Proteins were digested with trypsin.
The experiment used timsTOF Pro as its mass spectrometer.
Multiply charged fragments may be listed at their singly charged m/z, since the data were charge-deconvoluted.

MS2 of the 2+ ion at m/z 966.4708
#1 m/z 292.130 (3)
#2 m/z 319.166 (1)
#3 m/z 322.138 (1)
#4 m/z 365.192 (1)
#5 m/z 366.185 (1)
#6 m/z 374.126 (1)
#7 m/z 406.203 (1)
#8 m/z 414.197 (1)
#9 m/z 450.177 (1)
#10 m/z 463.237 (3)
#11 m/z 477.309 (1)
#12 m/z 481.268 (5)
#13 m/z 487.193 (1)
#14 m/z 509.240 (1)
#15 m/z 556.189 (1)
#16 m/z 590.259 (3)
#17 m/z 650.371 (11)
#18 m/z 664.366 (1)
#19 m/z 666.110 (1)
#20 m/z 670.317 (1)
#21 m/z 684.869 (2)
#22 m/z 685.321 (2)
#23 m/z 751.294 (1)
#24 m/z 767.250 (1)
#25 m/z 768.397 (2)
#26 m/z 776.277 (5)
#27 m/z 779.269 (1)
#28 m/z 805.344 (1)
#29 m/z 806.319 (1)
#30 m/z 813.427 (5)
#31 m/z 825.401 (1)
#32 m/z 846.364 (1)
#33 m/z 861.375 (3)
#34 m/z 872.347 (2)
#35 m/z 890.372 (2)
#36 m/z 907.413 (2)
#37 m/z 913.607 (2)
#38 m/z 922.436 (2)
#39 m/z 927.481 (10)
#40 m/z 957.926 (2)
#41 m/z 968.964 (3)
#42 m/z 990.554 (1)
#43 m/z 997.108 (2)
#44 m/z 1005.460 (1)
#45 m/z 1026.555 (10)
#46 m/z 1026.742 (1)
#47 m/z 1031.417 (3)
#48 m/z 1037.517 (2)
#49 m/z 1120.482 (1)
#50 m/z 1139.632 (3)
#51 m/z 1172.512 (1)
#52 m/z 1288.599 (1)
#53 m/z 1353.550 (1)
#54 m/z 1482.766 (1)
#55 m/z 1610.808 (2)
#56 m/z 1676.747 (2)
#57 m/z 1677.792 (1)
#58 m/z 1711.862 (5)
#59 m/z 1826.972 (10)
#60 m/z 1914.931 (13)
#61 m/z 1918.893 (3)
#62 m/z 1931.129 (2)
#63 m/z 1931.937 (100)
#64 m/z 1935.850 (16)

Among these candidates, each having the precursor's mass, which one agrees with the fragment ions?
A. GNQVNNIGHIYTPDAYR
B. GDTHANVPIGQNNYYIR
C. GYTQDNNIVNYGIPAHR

Answer C: GYTQDNNIVNYGIPAHR. b and y ions matched: 0 for A, 0 for B and 10 for C.

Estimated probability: 99%
Annotated peaks: 322.138 b_3 | 366.185 y_3-NH3 | 463.237 y_4-NH3 | 650.371 y_6 | 776.277 b_7-NH3 | 813.427 y_7 | 927.481 y_8 | 1005.460 b_9 | 1026.555 y_9 | 1139.632 y_10 | 1482.766 y_13 | 1610.808 y_14 | 1711.862 y_15 | 1931.937 precursor